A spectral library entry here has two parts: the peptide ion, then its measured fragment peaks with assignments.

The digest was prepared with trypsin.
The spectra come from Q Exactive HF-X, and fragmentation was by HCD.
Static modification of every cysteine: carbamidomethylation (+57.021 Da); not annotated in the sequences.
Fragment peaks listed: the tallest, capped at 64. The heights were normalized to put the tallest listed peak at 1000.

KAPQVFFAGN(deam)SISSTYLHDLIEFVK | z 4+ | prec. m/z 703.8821
[120.083 1000] [immonium F];
[129.104 176] [y1-18];
[147.115 93] [y1];
[157.136 82];
[173.131 93];
[175.122 68];
[185.132 103];
[199.183 148];
[201.126 115];
[226.121 88];
[227.179 65];
[231.116 83];
[237.127 90];
[249.127 276];
[259.111 82];
[265.121 117];
[272.177 74];
[277.123 128];
[300.159 97];
[300.921 166];
[325.191 104] [internal-PQV];
[330.149 85];
[336.202 61] [b6(2+)];
[387.192 57];
[389.188 66];
[399.172 172];
[417.184 130];
[472.263 88] [internal-PQVF];
[511.284 99];
[512.258 86];
[522.298 73] [y4];
[524.330 208] [b5];
[525.326 61];
[594.291 139];
[650.833 76];
[671.397 238] [b6];
[708.345 131];
[732.902 72] [y12(2+)];
[743.868 262];
[761.427 71];
[776.415 334] [y13(2+)];
[781.379 87];
[800.407 75];
[818.470 186] [b7];
[832.963 119] [y14(2+)];
[833.453 103];
[843.924 73];
[860.498 81];
[876.471 75] [y15(2+)];
[876.996 97];
[879.444 85];
[889.492 66] [b8];
[933.992 69] [y16(2+)];
[934.481 84];
[941.429 115];
[962.502 177] [y17(2+)];
[998.013 101] [y18(2+)];
[1000.561 130] [y8];
[1016.476 108];
[1030.595 67];
[1040.501 123];
[1108.613 90];
[1113.640 73] [y9];
[1187.571 145]
Confidence in the match: firm